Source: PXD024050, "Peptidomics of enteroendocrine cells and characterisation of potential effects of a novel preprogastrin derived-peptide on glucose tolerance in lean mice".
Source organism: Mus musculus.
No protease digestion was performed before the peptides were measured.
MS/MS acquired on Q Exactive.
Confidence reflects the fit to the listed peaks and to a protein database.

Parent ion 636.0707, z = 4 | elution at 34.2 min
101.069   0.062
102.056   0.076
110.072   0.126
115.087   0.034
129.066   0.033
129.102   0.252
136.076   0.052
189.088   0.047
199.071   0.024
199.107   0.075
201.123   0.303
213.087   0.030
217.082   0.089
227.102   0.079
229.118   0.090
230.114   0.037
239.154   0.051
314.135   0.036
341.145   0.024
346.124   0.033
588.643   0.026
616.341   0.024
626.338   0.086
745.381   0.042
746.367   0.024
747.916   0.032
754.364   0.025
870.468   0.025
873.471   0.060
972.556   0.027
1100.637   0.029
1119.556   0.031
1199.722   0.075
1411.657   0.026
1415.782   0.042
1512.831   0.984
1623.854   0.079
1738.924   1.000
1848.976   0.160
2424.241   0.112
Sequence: DLSEETQPEPTDVKVKEESKPR
Assignment confidence: strong
Competing matches: nothing close
PTMs: none
Calculated mass: 2540.2606 Da
Matched intensity: 76%
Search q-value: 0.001
Source protein: Breast carcinoma-amplified sequence 1 homolog (Bcas1, Q80YN3)
Ions assigned:
y5	616.341
y6	745.381
y7	873.471
y9	1100.637
y12	1415.782
y13	1512.831
y15	1738.924
b2	229.118
y13-H2O^2	747.916
y14-H2O	1623.854
y16-H2O	1848.976
a2	201.123
int SE-CO	189.088
int SE-H2O	199.071
int PT	199.107
int SE	217.082
int PE	227.102
int TQ	230.114
int PTD	314.135
int SEE	346.124
imm Q	101.069
imm E	102.056